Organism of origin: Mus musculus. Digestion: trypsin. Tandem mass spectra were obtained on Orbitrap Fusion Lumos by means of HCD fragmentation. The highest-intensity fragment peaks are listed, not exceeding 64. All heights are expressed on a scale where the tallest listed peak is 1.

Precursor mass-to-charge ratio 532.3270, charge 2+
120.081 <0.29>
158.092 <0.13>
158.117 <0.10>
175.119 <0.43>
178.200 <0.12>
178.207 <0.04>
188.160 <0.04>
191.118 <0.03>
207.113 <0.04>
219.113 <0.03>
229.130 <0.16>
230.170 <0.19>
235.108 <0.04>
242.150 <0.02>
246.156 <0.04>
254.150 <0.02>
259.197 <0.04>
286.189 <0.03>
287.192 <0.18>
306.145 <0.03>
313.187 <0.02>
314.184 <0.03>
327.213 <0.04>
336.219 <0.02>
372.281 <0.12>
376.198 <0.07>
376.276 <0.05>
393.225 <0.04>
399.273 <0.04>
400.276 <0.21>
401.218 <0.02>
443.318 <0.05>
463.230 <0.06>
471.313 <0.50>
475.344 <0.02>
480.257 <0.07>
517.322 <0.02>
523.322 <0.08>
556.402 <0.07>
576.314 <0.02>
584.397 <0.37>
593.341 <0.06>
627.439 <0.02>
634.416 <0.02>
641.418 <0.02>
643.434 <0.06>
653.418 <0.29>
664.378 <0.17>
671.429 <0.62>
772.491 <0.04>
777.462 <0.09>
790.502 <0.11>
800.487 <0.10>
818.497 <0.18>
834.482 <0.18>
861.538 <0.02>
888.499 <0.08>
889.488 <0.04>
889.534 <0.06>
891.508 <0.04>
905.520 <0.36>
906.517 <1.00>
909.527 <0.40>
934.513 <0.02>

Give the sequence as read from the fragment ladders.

With m/z 532.3270 and charge 2+, the precursor has a neutral mass of 1062.639 Da.

y series, reading in from the C-terminus, initial value water plus a proton (19.018):
y1 175.119: +156.101 = R
y2 246.156: +71.037 = A
y3 393.225: +147.069 = F
y4 480.257: +87.032 = S
y5 593.341: +113.084 = L/I
y6 664.378: +71.037 = A
y7 777.462: +113.084 = L/I
The gap from the last y ion to the whole peptide (MH+) is 286.18, which corresponds to G with the terminal +229.16

b ions in order from the N-terminus, measured from a proton (1.007):
b1 287.192: +286.185 = G with the terminal +229.16
b2 400.276: +113.084 = L/I
b3 471.313: +71.037 = A
b4 584.397: +113.084 = L/I
b5 671.429: +87.032 = S
b6 818.497: +147.068 = F
b7 889.534: +71.037 = A
Step from the final b ion to the whole peptide (MH+ - H2O): 156.10 = R

The spectrum is assigned to (+229.16)-GIAISFAR, calculated mass 1062.639 Da. Caveat: nothing in these steps tells L from I.

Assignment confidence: almost certain, 99%
Annotation: imm. F = 120.081; y(1)-NH3 = 158.092; y(1) = 175.119; int FA-CO = 191.118; int SF-CO = 207.113; int FA = 219.113; y(2)-NH3 = 229.130; cleaved tag = 230.170; int SF = 235.108; y(2) = 246.156; a(1) = 259.197; b(1) = 287.192; int SFA = 306.145; a(2) = 372.281; y(3)-NH3 = 376.198; y(3) = 393.225; b(2) = 400.276; a(3) = 443.318; y(4)-NH3 = 463.230; b(3) = 471.313; y(4) = 480.257; precursor-H2O^2 = 523.322; a(4) = 556.402; y(5)-NH3 = 576.314; b(4) = 584.397; y(5) = 593.341; a(5) = 643.434; b(5)-H2O = 653.418; y(6) = 664.378; b(5) = 671.429; y(7) = 777.462; a(6) = 790.502; b(6)-H2O = 800.487; b(6) = 818.497; a(7) = 861.538; b(7) = 889.534